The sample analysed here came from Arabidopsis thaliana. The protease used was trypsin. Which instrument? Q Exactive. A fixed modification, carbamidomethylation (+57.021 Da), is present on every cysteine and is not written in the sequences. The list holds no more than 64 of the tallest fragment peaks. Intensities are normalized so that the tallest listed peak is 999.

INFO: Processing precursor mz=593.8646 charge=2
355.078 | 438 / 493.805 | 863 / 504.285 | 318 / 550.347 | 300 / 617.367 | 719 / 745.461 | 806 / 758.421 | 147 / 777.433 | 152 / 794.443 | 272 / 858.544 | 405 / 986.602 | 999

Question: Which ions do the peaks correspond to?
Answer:
m/z 504.285: y4
m/z 617.367: y5 +I
m/z 745.461: y6 +K
m/z 858.544: y7 +L
m/z 986.602: y9 +GA
m/z 493.805: y9²⁺
m/z 550.347: y10²⁺ +L

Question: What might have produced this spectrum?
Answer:
* SLGALKIVTER	0.99

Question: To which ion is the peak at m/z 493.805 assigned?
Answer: The signal at m/z 493.805 corresponds to y9²⁺, namely the last 9 residues (GALKIVTER), charge 2+.

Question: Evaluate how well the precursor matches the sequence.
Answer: The error is +5.5 ppm, given a calculated m/z of 593.8613.

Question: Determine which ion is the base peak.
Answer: The signal at m/z 986.602 corresponds to y9, namely the last 9 residues (GALKIVTER), charge 1+.